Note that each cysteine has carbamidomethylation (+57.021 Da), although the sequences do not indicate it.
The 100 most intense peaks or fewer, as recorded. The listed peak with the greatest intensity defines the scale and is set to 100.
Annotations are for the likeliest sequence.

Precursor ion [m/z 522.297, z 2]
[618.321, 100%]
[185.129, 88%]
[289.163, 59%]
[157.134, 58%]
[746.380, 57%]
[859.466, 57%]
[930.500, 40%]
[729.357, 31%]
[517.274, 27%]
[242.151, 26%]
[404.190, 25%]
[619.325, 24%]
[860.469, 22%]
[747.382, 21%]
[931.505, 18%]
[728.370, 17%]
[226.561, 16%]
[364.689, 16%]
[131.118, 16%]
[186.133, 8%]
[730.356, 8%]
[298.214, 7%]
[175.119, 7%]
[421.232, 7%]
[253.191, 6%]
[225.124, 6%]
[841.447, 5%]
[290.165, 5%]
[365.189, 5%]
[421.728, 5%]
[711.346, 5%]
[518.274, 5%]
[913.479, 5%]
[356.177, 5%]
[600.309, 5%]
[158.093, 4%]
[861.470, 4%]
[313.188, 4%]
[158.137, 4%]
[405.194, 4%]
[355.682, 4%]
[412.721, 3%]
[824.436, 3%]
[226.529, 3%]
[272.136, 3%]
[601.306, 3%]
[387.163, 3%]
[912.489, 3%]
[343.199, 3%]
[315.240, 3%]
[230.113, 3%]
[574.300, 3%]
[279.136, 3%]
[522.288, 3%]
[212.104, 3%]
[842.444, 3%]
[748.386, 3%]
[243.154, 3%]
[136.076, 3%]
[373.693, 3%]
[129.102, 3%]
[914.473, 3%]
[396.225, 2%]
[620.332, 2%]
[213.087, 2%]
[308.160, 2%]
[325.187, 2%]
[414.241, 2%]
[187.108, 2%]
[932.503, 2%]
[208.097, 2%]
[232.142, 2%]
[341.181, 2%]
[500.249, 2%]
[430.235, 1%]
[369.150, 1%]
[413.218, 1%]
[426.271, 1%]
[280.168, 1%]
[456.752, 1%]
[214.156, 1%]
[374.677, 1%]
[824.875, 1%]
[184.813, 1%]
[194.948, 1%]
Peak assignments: 175.119 y1 | 232.142 y2 | 289.163 y3 | 404.190 y4 | 517.274 y5 | 618.321 y6 | 746.380 y7 | 373.693 y7^2 | 859.466 y8 | 430.235 y8^2 | 930.500 y9 | 185.129 b2 | 298.214 b3 | 426.271 b4 | 158.093 y1-NH3 | 272.136 y3-NH3 | 387.163 y4-NH3 | 500.249 y5-NH3 | 600.309 y6-H2O | 728.370 y7-H2O | 729.357 y7-NH3 | 364.689 y7-H2O^2 | 841.447 y8-H2O | 421.232 y8-H2O^2 | 912.489 y9-H2O | 913.479 y9-NH3 | 456.752 y9-H2O^2 | 157.134 a2 | 212.104 int QT-H2O | 214.156 int LQ-CO | 230.113 int QT | 242.151 int LQ | 313.188 int ALQ | 325.187 int LQT-H2O | 343.199 int LQT | 158.137 a2 13C | 186.133 b2 13C | 243.154 int LQ 13C | 290.165 y3 13C | 365.189 y7-H2O^2 13C | 405.194 y4 13C | 518.274 y5 13C | 619.325 y6 13C | 620.332 y6 13C2 | 730.356 y7-NH3 13C | 747.382 y7 13C | 748.386 y7 13C2 | 842.444 y8-H2O 13C | 860.469 y8 13C | 861.470 y8 13C2 | 931.505 y9 13C | 932.503 y9 13C2
Assignment: IALQTLDGGR
Confidence: confident, 99%
Formula: C44H78N14O15
Calculated mass: 1042.5771 Da

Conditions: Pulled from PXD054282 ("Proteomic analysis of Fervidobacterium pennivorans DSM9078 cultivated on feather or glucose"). Species sampled: Fervidobacterium pennivorans DSM 9078. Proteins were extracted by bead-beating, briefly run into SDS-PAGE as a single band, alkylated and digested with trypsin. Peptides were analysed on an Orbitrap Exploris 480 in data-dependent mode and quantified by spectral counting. Experimental condition: strain: DSM 9078; genome: CP003260. Proteolysis was carried out with trypsin. Data were collected on Orbitrap Exploris 480.